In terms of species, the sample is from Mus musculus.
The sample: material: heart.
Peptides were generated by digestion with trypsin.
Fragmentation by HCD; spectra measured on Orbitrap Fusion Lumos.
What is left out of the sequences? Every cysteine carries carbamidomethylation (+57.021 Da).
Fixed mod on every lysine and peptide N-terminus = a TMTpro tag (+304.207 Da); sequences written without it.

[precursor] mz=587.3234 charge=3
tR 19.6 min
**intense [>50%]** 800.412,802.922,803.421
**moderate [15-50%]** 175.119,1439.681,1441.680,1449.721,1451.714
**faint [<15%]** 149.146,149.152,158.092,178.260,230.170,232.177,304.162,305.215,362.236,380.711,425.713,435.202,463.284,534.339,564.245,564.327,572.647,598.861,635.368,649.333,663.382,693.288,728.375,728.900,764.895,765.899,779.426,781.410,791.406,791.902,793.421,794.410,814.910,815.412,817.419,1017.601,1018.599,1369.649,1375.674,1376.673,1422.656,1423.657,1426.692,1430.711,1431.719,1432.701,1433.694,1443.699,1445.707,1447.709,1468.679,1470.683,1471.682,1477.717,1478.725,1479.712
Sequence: GTTAKEEMER
Conf.: 99%
Also possible: -
Molecular formula: C61[13C]14H128N16[15N]4O25S
Monoisotopic mass: 1758.9431 Da
Explained intensity: 19%
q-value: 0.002
Protein: Succinate dehydrogenase cytochrome b560 subunit, mitochondrial (Sdhc, Q9CZB0)
Location: 31-40
Observed mass: 1758.948 Da
Specificity: one end was not made by the enzyme
Assignments:
| m/z | ion |
|---|---|
| 175.12 | y1 |
| 663.38 | b7++ |
| 435.20 | y3 |
| 564.25 | y4 |
| 598.86 | b6++ |
| 793.42 | b9++ |
| 534.34 | b5++ |
| 728.90 | b8++ |
| 564.33 | b3 |
| 305.22 | tag ion |
| 693.29 | y5 |
| 158.09 | y1-NH3 |
| 463.28 | b2 |
| 304.16 | y2 |
| 362.24 | b1 |
| 635.37 | b4 |